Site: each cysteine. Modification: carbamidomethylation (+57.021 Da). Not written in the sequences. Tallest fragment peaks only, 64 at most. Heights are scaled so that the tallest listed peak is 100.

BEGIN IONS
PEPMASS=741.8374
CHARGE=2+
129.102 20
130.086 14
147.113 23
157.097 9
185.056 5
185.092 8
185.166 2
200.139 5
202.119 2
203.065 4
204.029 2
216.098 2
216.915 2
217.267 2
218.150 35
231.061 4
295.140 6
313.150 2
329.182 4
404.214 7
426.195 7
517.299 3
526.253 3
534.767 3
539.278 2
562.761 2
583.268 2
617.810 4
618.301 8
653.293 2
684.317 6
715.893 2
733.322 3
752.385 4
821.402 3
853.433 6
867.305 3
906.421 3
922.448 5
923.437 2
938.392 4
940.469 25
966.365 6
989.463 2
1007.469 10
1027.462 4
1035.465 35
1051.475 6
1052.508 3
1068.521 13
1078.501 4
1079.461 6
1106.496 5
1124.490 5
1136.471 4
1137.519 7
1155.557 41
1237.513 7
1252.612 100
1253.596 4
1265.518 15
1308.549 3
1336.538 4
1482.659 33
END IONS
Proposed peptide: none found

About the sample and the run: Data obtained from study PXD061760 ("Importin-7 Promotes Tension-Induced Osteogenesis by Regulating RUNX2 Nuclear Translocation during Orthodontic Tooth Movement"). Derived from Rattus norvegicus. Digestion: trypsin. Instrument of acquisition: Q Exactive. Fragment m/z values are singly charged equivalents where a charge could be assigned, and as recorded otherwise.